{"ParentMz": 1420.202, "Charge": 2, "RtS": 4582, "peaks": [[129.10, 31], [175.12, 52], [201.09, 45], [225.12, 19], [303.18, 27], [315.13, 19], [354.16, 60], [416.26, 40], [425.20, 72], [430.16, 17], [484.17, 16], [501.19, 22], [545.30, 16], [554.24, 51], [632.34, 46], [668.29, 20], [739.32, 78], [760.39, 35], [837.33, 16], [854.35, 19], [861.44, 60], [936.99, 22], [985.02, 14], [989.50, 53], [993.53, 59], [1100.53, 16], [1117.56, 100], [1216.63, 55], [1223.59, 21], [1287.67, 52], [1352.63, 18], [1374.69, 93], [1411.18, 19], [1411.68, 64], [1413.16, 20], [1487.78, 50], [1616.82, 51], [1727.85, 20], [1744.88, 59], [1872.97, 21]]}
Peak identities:
175.12 y1 +R
303.18 y2 +Q
416.26 y3 +L
545.30 y4 +E
632.34 y5 +S
760.39 y6 +Q
861.44 y7 +T
989.50 y8 +Q
1117.56 y9 +Q
1216.63 y10 +V
1287.67 y11 +A
1374.69 y12 +S
1487.78 y13 +L
1616.82 y14 +E
1744.88 y15 +Q
1872.97 y16 +K
936.99 y16++
993.53 y17++ +L
225.12 b2 +[Gln->pyro-Glu]-QL
354.16 b3 +E
425.20 b4 +A
554.24 b5 +E
668.29 b6 +N
739.32 b7 +A
854.35 b8 +D
1223.59 b11 +LKQ
1352.63 b12 +E
1100.53 y9-NH3
1727.85 y15-NH3
985.02 y17-NH3++
837.33 b8-NH3
201.09 int EA
315.13 int AEN
430.16 int ENAD
Peptide: [Gln->pyro-Glu]-QLEAENADLKQELSAVQQTQSELQR 0.99
Modified residues: cyclisation to pyroglutamate on the N-terminus
Chemical formula: C118H195N35O46
Calculated monoisotopic mass: 2838.3995 Da
Explained intensity: 89%
Backbone bonds with an ion: 23 of 24
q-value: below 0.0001
From protein: Aluminum tubes, isoform G (alt, Q960Y8)
Taxon: Drosophila melanogaster
Observed mass: 2838.389 Da
Residues whose order the peaks leave open: Q1-L2

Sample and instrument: The sample originates from Drosophila melanogaster. Digestion of the proteins employed trypsin. Acquired on Q Exactive with HCD.